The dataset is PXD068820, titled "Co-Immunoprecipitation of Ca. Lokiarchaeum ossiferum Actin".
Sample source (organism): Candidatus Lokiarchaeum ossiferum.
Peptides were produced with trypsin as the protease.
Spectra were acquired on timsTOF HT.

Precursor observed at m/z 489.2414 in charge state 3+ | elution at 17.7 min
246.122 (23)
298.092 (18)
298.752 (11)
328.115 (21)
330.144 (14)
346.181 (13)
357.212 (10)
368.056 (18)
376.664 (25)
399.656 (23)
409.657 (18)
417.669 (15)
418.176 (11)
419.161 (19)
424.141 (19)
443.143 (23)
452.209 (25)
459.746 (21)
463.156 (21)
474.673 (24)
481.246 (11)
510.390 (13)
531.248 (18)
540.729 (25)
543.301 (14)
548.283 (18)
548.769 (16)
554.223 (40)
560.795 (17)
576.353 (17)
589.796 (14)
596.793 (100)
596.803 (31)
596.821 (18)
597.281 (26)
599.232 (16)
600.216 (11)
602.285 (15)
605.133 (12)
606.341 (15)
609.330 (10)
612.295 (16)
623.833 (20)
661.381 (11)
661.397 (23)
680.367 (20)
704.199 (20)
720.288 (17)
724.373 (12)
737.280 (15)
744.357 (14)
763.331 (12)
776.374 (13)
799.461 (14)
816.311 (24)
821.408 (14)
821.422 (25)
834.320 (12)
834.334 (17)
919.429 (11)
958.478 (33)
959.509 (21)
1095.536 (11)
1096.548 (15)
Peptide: LC(cam)PHC(cam)HSTNIVK (highly likely, 90%)
Modifications: carbamidomethylation on C2 and carbamidomethylation on C5
Chemical formula: C61H100N20O18S2
Mass error: +3.9 ppm
Cleavages seen: 5 of 11
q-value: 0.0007
Protein's organism: Candidatus Lokiarchaeum
Measured neutral mass: 1464.702 Da
Residues whose order the peaks leave open: L1-C2, C5-H6, S7-N9, I10-K12
Annotation:
246.122 (23) "a2"
298.092 (18) "?"
298.752 (11) "?"
328.115 (21) "?"
330.144 (14) "?"
346.181 (13) "?"
357.212 (10) "?"
368.056 (18) "?"
376.664 (25) "?"
399.656 (23) "?"
409.657 (18) "?"
417.669 (15) "?"
418.176 (11) "?"
419.161 (19) "?"
424.141 (19) "?"
443.143 (23) "?"
452.209 (25) "?"
459.746 (21) "?"
463.156 (21) "?"
474.673 (24) "?"
481.246 (11) "?"
510.390 (13) "?"
531.248 (18) "?"
540.729 (25) "?"
543.301 (14) "?"
548.283 (18) "y9++"
548.769 (16) "?"
554.223 (40) "b9++"
560.795 (17) "?"
576.353 (17) "?"
589.796 (14) "?"
596.793 (100) "?"
596.803 (31) "y10++"
596.821 (18) "?"
597.281 (26) "?"
599.232 (16) "?"
600.216 (11) "?"
602.285 (15) "?"
605.133 (12) "?"
606.341 (15) "?"
609.330 (10) "?"
612.295 (16) "?"
623.833 (20) "?"
661.381 (11) "y6"
661.397 (23) "?"
680.367 (20) "?"
704.199 (20) "?"
720.288 (17) "?"
724.373 (12) "?"
737.280 (15) "?"
744.357 (14) "?"
763.331 (12) "?"
776.374 (13) "?"
799.461 (14) "?"
816.311 (24) "?"
821.408 (14) "?"
821.422 (25) "?"
834.320 (12) "?"
834.334 (17) "?"
919.429 (11) "?"
958.478 (33) "y8"
959.509 (21) "?"
1095.536 (11) "y9"
1096.548 (15) "?"